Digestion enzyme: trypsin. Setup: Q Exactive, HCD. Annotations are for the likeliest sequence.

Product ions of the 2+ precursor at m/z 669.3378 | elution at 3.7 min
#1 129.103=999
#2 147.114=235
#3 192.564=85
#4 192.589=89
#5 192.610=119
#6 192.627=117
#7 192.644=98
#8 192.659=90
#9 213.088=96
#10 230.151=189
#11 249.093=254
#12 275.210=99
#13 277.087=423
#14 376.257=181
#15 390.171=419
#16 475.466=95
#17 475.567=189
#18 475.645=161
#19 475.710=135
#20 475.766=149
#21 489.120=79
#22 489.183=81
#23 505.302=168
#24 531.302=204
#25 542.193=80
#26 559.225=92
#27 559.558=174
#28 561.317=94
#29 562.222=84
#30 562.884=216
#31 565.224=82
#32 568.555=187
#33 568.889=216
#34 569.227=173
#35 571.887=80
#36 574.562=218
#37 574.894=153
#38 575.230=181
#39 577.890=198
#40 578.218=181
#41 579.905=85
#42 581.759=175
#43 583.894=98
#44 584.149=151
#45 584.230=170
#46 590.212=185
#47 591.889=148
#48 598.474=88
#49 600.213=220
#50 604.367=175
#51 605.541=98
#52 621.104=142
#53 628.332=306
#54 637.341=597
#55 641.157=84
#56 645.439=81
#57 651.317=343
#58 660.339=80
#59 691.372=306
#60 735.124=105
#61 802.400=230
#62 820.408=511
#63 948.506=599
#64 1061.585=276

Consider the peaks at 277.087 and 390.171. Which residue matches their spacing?
Observed 113.084, residue mass 113.084, matched to leucine or isoleucine (L/I).

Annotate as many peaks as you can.
147.114 -> y1 +K | 275.210 -> y2 +K | 376.257 -> y3 +T | 505.302 -> y4 +E | 691.372 -> y6 +GE | 820.408 -> y7 +E | 948.506 -> y8 +K | 1061.585 -> y9 +I | 531.302 -> y9^2 | 277.087 -> b2 +M(+15.99)E | 390.171 -> b3 +I | 129.103 -> y1-18 | 802.400 -> y7-18 | 213.088 -> b2-64 | 249.093 -> a2 | 637.341 -> p-64^2 | 660.339 -> p-18^2

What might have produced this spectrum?
M(+15.99)EIKEGEETKK (prob. 0.99)

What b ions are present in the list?
b2 and b3.